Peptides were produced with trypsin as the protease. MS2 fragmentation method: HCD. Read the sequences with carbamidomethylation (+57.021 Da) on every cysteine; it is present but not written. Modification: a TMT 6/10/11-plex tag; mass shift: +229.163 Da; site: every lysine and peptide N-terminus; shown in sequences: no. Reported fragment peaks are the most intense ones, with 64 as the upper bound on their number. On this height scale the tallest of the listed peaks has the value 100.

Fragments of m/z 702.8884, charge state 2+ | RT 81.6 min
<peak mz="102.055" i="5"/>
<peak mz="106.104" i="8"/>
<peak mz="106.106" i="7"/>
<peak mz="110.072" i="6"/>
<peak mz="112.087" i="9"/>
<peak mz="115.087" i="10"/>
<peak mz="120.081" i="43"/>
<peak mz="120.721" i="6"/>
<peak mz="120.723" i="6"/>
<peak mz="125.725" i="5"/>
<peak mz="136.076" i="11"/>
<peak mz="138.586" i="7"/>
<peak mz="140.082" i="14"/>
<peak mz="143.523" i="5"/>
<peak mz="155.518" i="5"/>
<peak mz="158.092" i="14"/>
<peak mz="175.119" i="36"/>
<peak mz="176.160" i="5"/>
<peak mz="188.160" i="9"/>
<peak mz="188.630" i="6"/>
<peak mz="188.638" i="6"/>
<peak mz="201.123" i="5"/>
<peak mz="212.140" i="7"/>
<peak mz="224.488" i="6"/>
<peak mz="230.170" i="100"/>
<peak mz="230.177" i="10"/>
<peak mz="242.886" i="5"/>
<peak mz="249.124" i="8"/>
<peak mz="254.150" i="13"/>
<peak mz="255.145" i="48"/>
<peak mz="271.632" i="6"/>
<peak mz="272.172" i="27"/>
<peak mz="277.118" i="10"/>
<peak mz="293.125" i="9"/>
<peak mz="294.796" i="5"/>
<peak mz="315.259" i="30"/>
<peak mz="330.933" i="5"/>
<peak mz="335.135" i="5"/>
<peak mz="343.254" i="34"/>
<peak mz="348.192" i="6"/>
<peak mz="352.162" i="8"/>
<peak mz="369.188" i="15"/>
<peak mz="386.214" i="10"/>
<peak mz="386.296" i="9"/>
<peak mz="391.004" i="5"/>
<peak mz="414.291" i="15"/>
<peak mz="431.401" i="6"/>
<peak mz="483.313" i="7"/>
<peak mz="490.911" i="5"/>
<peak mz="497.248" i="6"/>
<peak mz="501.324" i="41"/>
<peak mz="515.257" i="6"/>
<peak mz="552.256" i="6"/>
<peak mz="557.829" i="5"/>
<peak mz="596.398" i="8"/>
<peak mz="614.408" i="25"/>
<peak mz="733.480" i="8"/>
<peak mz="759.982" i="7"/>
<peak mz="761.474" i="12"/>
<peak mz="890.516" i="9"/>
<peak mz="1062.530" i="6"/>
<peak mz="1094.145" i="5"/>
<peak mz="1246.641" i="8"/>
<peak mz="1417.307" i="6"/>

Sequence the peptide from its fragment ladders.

Precursor at m/z 702.8884 and 2+, hence neutral mass 1403.762 Da.

The y series goes from the C-terminus, and its starting value is water plus a proton (19.018):
y1 175.119: +156.101 = R
y2 272.172: +97.053 = P
y3 386.214: +114.042 = N
y4 515.257: +129.043 = E
y? 1062.530: +547.273 = unidentified residues
Between the last y ion and the whole peptide (MH+): 342.24 = L/I with the terminal +229.16

b-ion ladder, read starting at the N-terminus, from a single proton (1.007):
b1 343.254: +342.247 = L/I with the terminal +229.16
b2 414.291: +71.037 = A
b3 501.324: +87.033 = S
b4 614.408: +113.084 = L/I
b5 761.474: +147.066 = F
b6 890.516: +129.042 = E

Matched peptide: LASIFEENPR. Calculated mass: 1403.761 Da. The steps do not tell L from I, so the letters chosen there are not shown by the ladders.

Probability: 0.99
Fragment matches:
| m/z | ion |
|---|---|
| 175.12 | y1 |
| 272.17 | y2 |
| 386.21 | y3 |
| 515.26 | y4 |
| 1062.53 | y9 |
| 343.25 | b1 |
| 414.29 | b2 |
| 501.32 | b3 |
| 614.41 | b4 |
| 761.47 | b5 |
| 890.52 | b6 |
| 158.09 | y1-17 |
| 255.15 | y2-17 |
| 369.19 | y3-17 |
| 497.25 | y4-18 |
| 483.31 | b3-18 |
| 596.40 | b4-18 |
| 315.26 | a1 |
| 386.30 | a2 |
| 733.48 | a5 |
| 201.12 | int SI |
| 249.12 | int FE-28 |
| 277.12 | int FE |
| 348.19 | int SIF |
| 102.06 | imm. E |
| 112.09 | imm. R-17 |
| 120.08 | imm. F |
| 230.17 | cleaved tag |